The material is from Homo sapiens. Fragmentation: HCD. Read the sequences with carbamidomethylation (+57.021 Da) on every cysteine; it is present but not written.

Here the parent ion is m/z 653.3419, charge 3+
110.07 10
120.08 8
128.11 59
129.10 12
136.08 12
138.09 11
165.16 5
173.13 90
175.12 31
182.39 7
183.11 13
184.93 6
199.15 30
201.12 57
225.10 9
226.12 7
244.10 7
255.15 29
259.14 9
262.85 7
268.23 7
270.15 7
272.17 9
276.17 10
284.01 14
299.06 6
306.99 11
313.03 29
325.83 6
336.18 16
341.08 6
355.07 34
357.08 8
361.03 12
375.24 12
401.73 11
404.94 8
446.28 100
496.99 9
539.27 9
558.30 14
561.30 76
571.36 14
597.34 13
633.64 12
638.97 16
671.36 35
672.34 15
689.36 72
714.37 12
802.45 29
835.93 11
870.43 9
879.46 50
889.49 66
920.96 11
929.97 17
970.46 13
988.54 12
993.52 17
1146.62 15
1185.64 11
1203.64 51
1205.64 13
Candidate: VTSSGVSHGGTVSLQDAVTR [99%]
Elemental formula: C80H136N26O31
Error: +8.9 ppm
Bond coverage: 15 of 19
Protein match: SUN domain-containing protein 1 (SUN1, O94901)
Location: 111-130
Measured neutral mass: 1957.004 Da
Order taken from the database: S4-V6, S7-H8, G10-T11
Assignments: 110.07 (H immonium), 173.13 (a2), 175.12 (y1), 183.11 (b2-18), 201.12 (b2), 225.10 (internal SH), 259.14 (y2-17), 270.15 (b3-18), 276.17 (y2), 336.18 (y6-18^2), 375.24 (y3), 401.73 (y7^2), 446.28 (y4), 561.30 (y5), 671.36 (y6-18), 672.34 (y6-17), 689.36 (y6), 714.37 (y14^2), 802.45 (y7), 835.93 (y17^2), 879.46 (y18^2), 889.49 (y8), 920.96 (y19-18^2), 929.97 (y19^2), 970.46 (b11), 988.54 (y9), 1146.62 (y11), 1185.64 (y12-18), 1203.64 (y12)